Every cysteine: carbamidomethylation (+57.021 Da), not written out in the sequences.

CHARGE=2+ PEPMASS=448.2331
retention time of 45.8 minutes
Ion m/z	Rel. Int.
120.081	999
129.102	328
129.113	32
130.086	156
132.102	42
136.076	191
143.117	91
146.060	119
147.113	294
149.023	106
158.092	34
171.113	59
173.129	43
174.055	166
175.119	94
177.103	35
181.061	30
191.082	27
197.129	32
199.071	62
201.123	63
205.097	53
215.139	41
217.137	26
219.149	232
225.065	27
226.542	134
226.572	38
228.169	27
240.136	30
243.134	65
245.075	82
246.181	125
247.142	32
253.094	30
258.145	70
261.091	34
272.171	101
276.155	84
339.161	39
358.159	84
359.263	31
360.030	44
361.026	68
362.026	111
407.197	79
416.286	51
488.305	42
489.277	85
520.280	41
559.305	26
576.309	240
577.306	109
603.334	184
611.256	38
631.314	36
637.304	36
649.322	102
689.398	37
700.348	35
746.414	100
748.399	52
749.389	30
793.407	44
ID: FVEIMEK 99%
PTMs: none | Elemental formula: C41H66N8O12S | Monoisotopic mass: 894.4521 Da | Precursor mass error: -0.5 ppm | Matched intensity: 43% | Bond coverage: 6 of 6 | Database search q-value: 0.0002 | Stretches of unproven order: none
Labelled peaks:
120.081 immonium F
129.102 y1-H2O
130.086 y1-NH3
147.113 y1
219.149 a2
247.142 b2
258.145 y2-H2O
276.155 y2
407.197 y3
489.277 b4
520.280 y4
631.314 y5-H2O
649.322 y5
748.399 y6

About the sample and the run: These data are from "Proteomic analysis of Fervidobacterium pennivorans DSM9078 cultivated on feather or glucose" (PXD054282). The material is from Fervidobacterium pennivorans DSM 9078. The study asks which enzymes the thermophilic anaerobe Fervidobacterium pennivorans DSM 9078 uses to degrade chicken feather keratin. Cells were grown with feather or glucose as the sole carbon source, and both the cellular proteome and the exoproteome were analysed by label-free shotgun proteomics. Sample conditions: strain: DSM 9078; genome: CP003260. Digest: trypsin. MS instrument: Orbitrap Exploris 480.